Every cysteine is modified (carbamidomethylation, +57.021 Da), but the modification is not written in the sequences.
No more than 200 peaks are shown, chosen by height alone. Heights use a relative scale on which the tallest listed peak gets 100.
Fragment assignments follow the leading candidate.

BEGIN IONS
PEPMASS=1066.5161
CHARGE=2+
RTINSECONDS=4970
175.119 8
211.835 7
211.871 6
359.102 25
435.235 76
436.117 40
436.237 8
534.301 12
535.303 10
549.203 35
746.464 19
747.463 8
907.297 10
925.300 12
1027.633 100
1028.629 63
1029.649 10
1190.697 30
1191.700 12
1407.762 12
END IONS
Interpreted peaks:
* 175.119 = y1
* 435.235 = y3
* 534.301 = y4
* 746.464 = y6
* 1027.633 = y9
* 1190.697 = y10
* 436.237 = y3 M+1
* 747.463 = y6 M+1
* 1028.629 = y9 M+1
* 1191.700 = y10 M+1
Ranking:
- CYELCDTYPALLVVPYR (very likely)
Modified residues: only the fixed ones
Molecular formula: C97H146N22O28S2
Precursor mass error: +2.7 ppm
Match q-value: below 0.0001
Protein match: Myotubularin (MTM1, Q13496)
Stretches of unproven order: C1-T7, P9-L11, L12-V13, P15-Y16

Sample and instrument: The sample analysed here came from Homo sapiens. The protease here was trypsin. Instrument used: Q Exactive HF. Fragmentation used: HCD.